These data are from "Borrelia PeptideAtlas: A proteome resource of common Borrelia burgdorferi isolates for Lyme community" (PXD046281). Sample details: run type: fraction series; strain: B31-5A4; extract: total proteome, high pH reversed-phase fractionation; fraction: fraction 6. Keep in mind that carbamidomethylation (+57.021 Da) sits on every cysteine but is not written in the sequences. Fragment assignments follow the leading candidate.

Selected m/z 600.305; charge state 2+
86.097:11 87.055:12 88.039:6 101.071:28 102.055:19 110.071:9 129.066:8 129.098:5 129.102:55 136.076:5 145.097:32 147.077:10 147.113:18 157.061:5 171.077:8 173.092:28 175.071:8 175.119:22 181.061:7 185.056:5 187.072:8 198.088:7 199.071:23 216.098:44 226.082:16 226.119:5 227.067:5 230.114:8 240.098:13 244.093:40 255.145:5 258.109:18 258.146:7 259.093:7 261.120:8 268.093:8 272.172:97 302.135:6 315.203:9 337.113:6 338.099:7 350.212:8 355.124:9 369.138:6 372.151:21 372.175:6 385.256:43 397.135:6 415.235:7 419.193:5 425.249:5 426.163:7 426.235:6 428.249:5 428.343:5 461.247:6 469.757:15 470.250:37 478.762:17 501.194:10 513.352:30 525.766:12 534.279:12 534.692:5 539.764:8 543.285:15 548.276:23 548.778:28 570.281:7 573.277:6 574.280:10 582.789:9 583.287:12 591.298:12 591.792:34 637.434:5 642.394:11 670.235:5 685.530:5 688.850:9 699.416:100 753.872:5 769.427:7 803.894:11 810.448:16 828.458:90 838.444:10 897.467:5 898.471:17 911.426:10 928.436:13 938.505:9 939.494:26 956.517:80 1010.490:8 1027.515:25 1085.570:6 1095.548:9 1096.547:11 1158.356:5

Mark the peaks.
175.119 is y1, 272.172 is y2, 385.256 is y3, 699.416 is y6, 350.212 is y6(2+), 828.458 is y7, 928.436 is b8, 255.145 is y2-NH3, 810.448 is y7-H2O, 591.298 is p-H2O(2+), 591.792 is p-NH3(2+), 428.249 is int. SLNI, 86.097 is imm L/I, 87.055 is imm N, 88.039 is imm D, 102.055 is imm E

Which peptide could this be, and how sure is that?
{"[+42.0106]-VDDESLNIPR": 0.90}

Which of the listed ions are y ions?
y1, y2, y3, y6 and y7.

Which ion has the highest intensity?
m/z 699.416, ion y6, the last 6 residues (SLNIPR), charge 1+.